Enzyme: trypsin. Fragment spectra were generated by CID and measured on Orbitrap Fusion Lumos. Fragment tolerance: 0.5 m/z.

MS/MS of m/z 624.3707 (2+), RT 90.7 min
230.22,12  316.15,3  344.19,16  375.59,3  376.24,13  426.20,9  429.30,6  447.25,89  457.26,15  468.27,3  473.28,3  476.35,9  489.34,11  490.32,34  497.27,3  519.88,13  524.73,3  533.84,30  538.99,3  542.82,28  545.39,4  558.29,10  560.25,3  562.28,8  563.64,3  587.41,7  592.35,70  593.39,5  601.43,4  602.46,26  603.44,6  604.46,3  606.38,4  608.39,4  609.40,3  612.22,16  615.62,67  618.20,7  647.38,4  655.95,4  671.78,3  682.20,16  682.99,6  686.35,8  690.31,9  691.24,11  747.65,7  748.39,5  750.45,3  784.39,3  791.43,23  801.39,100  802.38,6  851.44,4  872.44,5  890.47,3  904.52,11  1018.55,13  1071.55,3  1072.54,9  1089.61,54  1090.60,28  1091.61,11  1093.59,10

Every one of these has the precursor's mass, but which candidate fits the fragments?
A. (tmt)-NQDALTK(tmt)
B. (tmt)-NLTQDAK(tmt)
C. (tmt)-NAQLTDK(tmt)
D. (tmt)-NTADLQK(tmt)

B. How many b and y ions does each candidate match? 5 for A, 12 for B, 7 for C and 4 for D.

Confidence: confident
Matched peaks:
- y1, 376.24
- y2, 447.25
- y3, 562.28
- y4, 690.31
- y5, 791.43
- y6, 904.52
- b1, 344.19
- b2, 457.26
- b3, 558.29
- b4, 686.35
- b5, 801.39
- b6, 872.44
- b5-17, 784.39
- a1, 316.15
- precursor-18^2, 615.62
- b5 iso1, 802.38